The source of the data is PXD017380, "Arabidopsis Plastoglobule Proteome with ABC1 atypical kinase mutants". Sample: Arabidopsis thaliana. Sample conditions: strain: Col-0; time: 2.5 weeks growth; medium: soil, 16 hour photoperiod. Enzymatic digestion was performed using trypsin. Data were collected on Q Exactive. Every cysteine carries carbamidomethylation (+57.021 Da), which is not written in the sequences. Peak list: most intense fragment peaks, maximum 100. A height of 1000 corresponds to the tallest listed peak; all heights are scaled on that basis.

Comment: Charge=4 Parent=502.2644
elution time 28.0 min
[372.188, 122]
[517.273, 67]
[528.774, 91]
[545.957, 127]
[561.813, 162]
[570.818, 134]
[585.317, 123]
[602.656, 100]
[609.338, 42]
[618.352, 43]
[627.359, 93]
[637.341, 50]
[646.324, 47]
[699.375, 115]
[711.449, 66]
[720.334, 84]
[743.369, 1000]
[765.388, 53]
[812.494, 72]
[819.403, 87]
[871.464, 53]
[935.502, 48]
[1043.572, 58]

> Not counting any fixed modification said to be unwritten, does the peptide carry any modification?
Nope.

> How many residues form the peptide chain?
Length: 18 residues.

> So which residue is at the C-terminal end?
Arginine, written R.

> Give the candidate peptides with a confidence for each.
EAGITHEVLNAKPENVER [high]

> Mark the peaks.
743.369 (y6); 545.957 (y14+++); 585.317 (y10++); 372.188 (y6++); 699.375 (y12++); 602.656 (y16+++); 528.774 (y9++); 819.403 (b8-H2O); 720.334 (b7-H2O); 517.273 (y4); 871.464 (y7)